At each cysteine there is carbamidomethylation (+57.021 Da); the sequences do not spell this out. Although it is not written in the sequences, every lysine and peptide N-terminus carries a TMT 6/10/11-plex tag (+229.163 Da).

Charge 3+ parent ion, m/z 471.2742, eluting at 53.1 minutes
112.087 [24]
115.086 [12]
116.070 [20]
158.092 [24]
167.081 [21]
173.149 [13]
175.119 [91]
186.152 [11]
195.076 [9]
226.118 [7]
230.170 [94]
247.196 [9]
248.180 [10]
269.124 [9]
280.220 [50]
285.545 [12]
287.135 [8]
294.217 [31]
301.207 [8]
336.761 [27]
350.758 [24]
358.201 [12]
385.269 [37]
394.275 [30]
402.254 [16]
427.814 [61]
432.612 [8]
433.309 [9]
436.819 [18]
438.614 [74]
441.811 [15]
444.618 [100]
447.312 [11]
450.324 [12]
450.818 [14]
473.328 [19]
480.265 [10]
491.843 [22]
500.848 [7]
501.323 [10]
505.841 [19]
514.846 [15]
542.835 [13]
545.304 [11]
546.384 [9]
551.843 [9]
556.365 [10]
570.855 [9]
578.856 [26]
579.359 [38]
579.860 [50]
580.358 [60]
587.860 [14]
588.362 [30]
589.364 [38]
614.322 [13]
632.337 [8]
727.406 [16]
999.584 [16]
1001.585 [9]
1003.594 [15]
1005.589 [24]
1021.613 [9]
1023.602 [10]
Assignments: 112.087 (imm R-NH3) | 158.092 (y1-NH3) | 175.119 (y1) | 230.170 (whole tag) | 287.135 (y2-NH3) | 294.217 (b1++) | 350.758 (b2++) | 385.269 (b3-H3PO4++) | 438.614 (parent-H3PO4+++) | 441.811 (b4-H3PO4++) | 505.841 (b5-H3PO4++) | 545.304 (y4) | 614.322 (y5-H3PO4) | 727.406 (y6-H3PO4)
Proposed peptide: KLS[+79.9663]LQER, 99%
Elemental formula: C53[13C]8H109N14[15N]2O19P
Calculated mass: 1410.8002 Da
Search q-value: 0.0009
Observed mass: 1410.801 Da
Order taken from the database: L4-E6

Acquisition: Organism: Homo sapiens. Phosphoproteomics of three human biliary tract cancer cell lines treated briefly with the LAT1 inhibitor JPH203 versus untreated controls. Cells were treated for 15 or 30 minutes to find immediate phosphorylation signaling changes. Sample conditions: material: biliary tract cancer cells; strain: KKU-100; time: 15 min; extract: Fe(III)-IMAC phosphopeptide enrichment. Digest: trypsin. Acquisition instrument: Q Exactive.